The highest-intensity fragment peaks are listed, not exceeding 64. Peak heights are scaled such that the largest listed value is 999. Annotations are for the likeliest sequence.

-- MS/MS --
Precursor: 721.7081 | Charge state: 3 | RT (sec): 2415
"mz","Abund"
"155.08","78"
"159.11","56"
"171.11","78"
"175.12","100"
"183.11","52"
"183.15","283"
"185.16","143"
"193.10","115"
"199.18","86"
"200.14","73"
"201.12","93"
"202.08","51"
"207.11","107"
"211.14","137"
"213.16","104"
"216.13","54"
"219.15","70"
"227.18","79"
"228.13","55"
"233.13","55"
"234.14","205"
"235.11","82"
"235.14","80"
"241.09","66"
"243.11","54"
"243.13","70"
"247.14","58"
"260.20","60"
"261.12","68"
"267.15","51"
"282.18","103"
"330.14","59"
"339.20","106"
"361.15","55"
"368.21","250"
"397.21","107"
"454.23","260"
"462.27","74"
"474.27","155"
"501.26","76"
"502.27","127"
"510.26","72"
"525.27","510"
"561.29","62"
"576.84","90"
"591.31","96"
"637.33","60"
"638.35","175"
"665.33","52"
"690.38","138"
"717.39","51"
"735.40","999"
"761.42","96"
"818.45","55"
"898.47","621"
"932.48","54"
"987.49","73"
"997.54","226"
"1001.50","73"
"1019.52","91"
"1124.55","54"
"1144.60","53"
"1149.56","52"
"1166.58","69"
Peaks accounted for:
mz,ion
234.14,y2 +SK
397.21,y3 +Y
454.23,y4 +G
525.27,y5 +A
638.35,y6 +I
735.40,y7 +P
368.21,y7^2
898.47,y8 +Y
997.54,y9 +V
1144.60,y10 +F
462.27,b4
591.31,b5 +E
690.38,b6 +V
761.42,b7 +A
818.45,b8 +G
932.48,b9 +N
1019.52,b10 +S
510.26,b10^2
1166.58,b11 +F
216.13,y2-H2O
717.39,y7-H2O
1001.50,b10-H2O
501.26,b10-H2O^2
1149.56,b11-NH3
193.10,a2
171.11,int(VA)
183.15,int(PI-CO)
202.08,int(NS)
207.11,int(SF-CO)
211.14,int(PI)
219.15,int(FV-CO)
228.13,int(VAG)
233.13,int(YP-CO)
235.11,int(SF)
243.11,int(AGN)
243.13,int(IE)
247.14,int(FV)
261.12,int(YP)
282.18,int(PIA)
330.14,int(AGNS)
339.20,int(PIAG)
502.27,int(PIAGY)
Sequences that fit: {"GYKIEVAGNSFVYPIAGYSK": 0.99}
Formula: C102H151N23O29; Monoisotopic mass: 2162.1048 Da; Protein: Lipoprotein (metQ, B6EHZ4); Protein positions: 100-119; Protein's organism: Aliivibrio salmonicida; Neutral mass: 2162.102 Da; Order taken from the database: G1-I4, S19-K20

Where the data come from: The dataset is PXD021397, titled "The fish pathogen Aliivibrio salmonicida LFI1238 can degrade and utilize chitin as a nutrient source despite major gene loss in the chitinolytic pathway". Source species: Aliivibrio salmonicida LFI1238. Conditions of this sample: strain: LFI1238; medium: minimal medium with 1% beta-chitin as sole carbon source; time: mid-exponential phase. The proteins had been digested by trypsin. Which instrument and fragmentation? Q Exactive and HCD.